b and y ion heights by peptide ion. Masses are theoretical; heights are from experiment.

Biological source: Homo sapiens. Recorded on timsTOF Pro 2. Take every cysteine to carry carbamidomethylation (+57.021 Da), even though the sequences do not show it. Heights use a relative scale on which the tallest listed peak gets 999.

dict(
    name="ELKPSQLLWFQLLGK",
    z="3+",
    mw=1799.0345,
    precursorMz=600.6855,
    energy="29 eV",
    data={317.218: (415, "y3"), 371.229: (591, "b3"), 398.732: (691, "b7(2+)"), 446.258: (622, "y7(2+)"), 502.800: (961, "y8(2+)"), 558.361: (659, "y5"), 683.372: (572, "b6"), 705.429: (459, "y6"), 779.461: (484, "y13(2+)"), 796.456: (270, "b7"), 891.509: (302, "y7"), 909.540: (999, "b8"), 1004.593: (528, "y8"), 1095.620: (264, "b9"), 1117.677: (358, "y9")}
)

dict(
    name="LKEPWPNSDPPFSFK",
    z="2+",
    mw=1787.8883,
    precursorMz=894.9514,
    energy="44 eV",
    data={294.181: (679, "y2"), 371.229: (523, "b3"), 381.213: (320, "y3"), 625.334: (380, "y5"), 654.361: (251, "b5"), 722.387: (999, "y6"), 751.414: (415, "b6"), 1038.489: (659, "y9"), 1067.516: (449, "b9"), 1135.542: (387, "y10"), 1164.568: (61, "b10"), 1261.621: (61, "b11"), 1418.674: (340, "y12")}
)

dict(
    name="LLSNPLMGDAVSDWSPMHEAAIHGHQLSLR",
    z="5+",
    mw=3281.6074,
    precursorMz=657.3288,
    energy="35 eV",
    data={428.250: (538, "b4"), 474.262: (749, "y8(2+)"), 488.319: (666, "y4"), 525.303: (431, "b5"), 616.378: (325, "y5"), 638.387: (469, "b6"), 666.363: (620, "y12(2+)"), 734.892: (515, "y13(2+)"), 753.437: (825, "y6"), 769.428: (469, "b7"), 800.412: (431, "y14(2+)"), 826.449: (250, "b8"), 848.939: (530, "y15(2+)"), 892.455: (810, "y16(2+)"), 941.476: (818, "b9"), 947.517: (999, "y8"), 985.494: (500, "y17(2+)"), 1012.513: (840, "b10"), 1043.008: (598, "y18(2+)"), 1202.675: (242, "y11"), 1331.718: (242, "y12")}
)

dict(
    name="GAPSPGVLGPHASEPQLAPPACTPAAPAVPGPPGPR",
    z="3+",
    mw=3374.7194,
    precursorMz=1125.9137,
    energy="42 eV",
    data={313.151: (271, "b4"), 523.299: (210, "y5"), 592.333: (216, "y13(2+)"), 677.373: (207, "y7"), 776.441: (189, "y8"), 798.412: (174, "b17(2+)"), 806.917: (195, "y17(2+)"), 833.931: (362, "b18(2+)"), 855.443: (999, "y18(2+)"), 882.457: (231, "b19(2+)"), 890.962: (262, "y19(2+)"), 944.531: (250, "y10"), 947.504: (323, "y20(2+)"), 1041.548: (152, "b12"), 1046.518: (116, "b22(2+)"), 1060.059: (378, "y22(2+)"), 1086.605: (195, "y12"), 1097.042: (289, "b23(2+)"), 1124.581: (283, "y23(2+)"), 1128.580: (125, "b13"), 1181.086: (268, "b25(2+)"), 1183.658: (146, "y13"), 1216.605: (314, "b26(2+)"), 1284.706: (189, "y14"), 1300.650: (265, "b28(2+)"), 1349.182: (158, "y28(2+)"), 1595.818: (100, "b17"), 1666.855: (107, "b18")}
)

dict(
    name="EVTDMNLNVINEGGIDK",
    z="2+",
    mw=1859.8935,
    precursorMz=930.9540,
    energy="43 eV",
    data={262.140: (257, "y2"), 375.224: (98, "y3"), 432.245: (101, "y4"), 445.193: (363, "b4"), 489.267: (323, "y5"), 576.233: (179, "b5"), 618.309: (131, "y6"), 690.276: (237, "b6"), 732.352: (999, "y7"), 803.360: (204, "b7"), 845.436: (144, "y8"), 917.403: (149, "b8"), 944.505: (222, "y9"), 1016.472: (58, "b9"), 1058.548: (247, "y10"), 1129.556: (156, "b10"), 1171.632: (194, "y11"), 1285.675: (235, "y12"), 1372.641: (126, "b12"), 1416.715: (134, "y13"), 1531.742: (55, "y14"), 1632.790: (255, "y15")}
)

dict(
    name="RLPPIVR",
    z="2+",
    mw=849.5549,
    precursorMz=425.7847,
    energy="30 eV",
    data={270.192: (547, "b2"), 387.271: (174, "y3"), 464.298: (444, "b4"), 484.324: (777, "y4"), 577.382: (999, "b5"), 581.377: (896, "y5"), 676.450: (460, "b6"), 694.461: (745, "y6")}
)

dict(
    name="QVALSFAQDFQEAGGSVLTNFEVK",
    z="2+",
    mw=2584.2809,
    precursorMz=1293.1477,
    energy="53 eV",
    data={737.383: (874, "y6"), 960.479: (737, "b9"), 1036.567: (762, "y9"), 1093.589: (999, "y10"), 1435.685: (662, "b13")}
)

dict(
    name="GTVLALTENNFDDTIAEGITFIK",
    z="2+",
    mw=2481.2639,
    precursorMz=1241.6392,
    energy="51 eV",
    data={371.229: (796, "b4"), 407.265: (460, "y3"), 442.266: (663, "b5"), 508.313: (468, "y4"), 555.350: (695, "b6"), 621.397: (367, "y5"), 656.398: (336, "b7"), 678.419: (999, "y6"), 785.440: (484, "b8"), 807.461: (367, "y7"), 878.498: (359, "y8"), 899.483: (695, "b9"), 991.582: (453, "y9"), 1013.526: (866, "b10"), 1092.630: (570, "y10"), 1207.657: (382, "y11"), 1469.752: (445, "y13")}
)

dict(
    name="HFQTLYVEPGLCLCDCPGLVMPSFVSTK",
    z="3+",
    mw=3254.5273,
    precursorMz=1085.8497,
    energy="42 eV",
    data={383.211: (527, "y7(2+)"), 498.265: (511, "y9(2+)"), 627.325: (351, "b5"), 631.844: (999, "y12(2+)"), 765.414: (412, "y7"), 849.388: (472, "y15(2+)"), 889.457: (577, "b7"), 896.455: (456, "y8"), 905.930: (609, "y16(2+)"), 917.419: (708, "b15(2+)"), 995.523: (417, "y9"), 1018.499: (543, "b8"), 1115.552: (252, "b9"), 1119.525: (412, "y20(2+)"), 1131.013: (335, "b19(2+)"), 1184.046: (494, "y21(2+)"), 1233.580: (516, "y22(2+)"), 1246.068: (148, "b21(2+)"), 1262.681: (412, "y12"), 1558.772: (263, "b13")}
)